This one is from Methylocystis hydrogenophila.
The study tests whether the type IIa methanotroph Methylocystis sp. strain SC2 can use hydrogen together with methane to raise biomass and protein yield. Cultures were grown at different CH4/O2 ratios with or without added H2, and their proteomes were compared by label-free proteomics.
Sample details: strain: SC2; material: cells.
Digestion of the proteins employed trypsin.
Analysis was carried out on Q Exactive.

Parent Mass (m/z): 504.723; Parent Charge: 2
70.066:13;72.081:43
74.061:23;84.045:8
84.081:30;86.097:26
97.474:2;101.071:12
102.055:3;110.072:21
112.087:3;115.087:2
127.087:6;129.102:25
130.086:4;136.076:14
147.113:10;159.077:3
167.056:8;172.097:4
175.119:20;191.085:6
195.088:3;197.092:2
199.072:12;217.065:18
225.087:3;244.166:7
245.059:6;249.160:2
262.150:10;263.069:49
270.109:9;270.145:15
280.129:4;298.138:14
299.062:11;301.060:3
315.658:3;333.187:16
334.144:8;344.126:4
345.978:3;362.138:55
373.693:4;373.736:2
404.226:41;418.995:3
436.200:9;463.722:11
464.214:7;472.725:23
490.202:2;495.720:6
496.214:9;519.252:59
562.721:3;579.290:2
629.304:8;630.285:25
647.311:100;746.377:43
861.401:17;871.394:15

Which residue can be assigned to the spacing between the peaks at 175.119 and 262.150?
Gap: 87.031 | Match: serine (S) | Residue mass: 87.032

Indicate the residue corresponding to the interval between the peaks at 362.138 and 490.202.
The residue matching the gap of 128.064 is glutamine (Q), residue mass 128.059.

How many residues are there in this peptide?
A total of 9 residues.

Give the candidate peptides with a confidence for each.
M(+15.99)DVQDAASR (confidence 99%)

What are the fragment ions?
y1	175.119
y2	262.150
y3	333.187
y4	404.226
y5	519.252
y6	647.311
y7	746.377
y7^2+	373.693
y8	861.401
b2	263.069
b3	362.138
b4	490.202
y6-H2O	629.304
y6-NH3	630.285
b2-CH4SO	199.072
b2-H2O	245.059
b3-CH4SO	298.138
b3-H2O	344.126
a3	334.144
prec-CH4SO^2+	472.725
prec-H2O^2+	495.720
prec-NH3^2+	496.214
internal AS	159.077
imm V	72.081
imm Q-NH3	84.045
imm Q	101.071
imm R-NH3	112.087

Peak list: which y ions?
y1, y2, y3, y4, y5, y6, y7 and y8.

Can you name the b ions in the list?
b2, b3 and b4.

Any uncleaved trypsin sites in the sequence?
None present.

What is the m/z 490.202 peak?
The ion b4 accounts for m/z 490.202: the first 4 residues (MDVQ), charge 1+.